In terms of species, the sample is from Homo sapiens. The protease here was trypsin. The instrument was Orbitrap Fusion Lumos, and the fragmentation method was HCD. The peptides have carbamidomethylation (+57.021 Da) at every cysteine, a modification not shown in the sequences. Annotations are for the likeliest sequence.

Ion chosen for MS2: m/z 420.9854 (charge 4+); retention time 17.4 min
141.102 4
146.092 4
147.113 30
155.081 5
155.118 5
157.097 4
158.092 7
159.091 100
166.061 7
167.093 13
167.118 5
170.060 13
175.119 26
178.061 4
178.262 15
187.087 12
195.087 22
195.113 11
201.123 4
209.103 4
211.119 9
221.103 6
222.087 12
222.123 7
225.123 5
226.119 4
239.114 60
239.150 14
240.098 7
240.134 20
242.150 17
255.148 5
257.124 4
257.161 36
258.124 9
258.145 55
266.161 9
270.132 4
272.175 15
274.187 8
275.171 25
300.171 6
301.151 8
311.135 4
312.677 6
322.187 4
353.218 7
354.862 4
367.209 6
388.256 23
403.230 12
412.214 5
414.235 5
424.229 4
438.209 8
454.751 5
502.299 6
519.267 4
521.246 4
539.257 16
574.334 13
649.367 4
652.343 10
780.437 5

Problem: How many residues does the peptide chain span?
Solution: 14 residues.

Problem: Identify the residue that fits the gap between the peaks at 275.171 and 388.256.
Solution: For a gap of 113.085, the match is leucine or isoleucine (L/I), with residue mass 113.084.

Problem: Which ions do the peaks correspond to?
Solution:
m/z 147.113: y1 +K
m/z 275.171: y2 +Q
m/z 388.256: y3 +I
m/z 574.334: y4 +W
m/z 239.114: b2 +TH
m/z 367.209: b3 +K
m/z 424.229: b4 +G
m/z 539.257: b5 +D
m/z 270.132: b5²⁺
m/z 652.343: b6 +I
m/z 780.437: b7 +K
m/z 454.751: b8²⁺ +Q
m/z 257.161: y2-H2O
m/z 258.145: y2-NH3
m/z 221.103: b2-H2O
m/z 521.246: b5-H2O
m/z 211.119: a2
m/z 242.150: int IQ
m/z 257.124: int QQ
m/z 258.124: int AW
m/z 266.161: int HK
m/z 272.175: int WI-CO
m/z 300.171: int WI
m/z 301.151: int KGD
m/z 414.235: int KGDI
m/z 438.209: int HKGD
m/z 159.091: imm. W

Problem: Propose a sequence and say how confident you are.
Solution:
* THKGDIKQQAWIQK	99%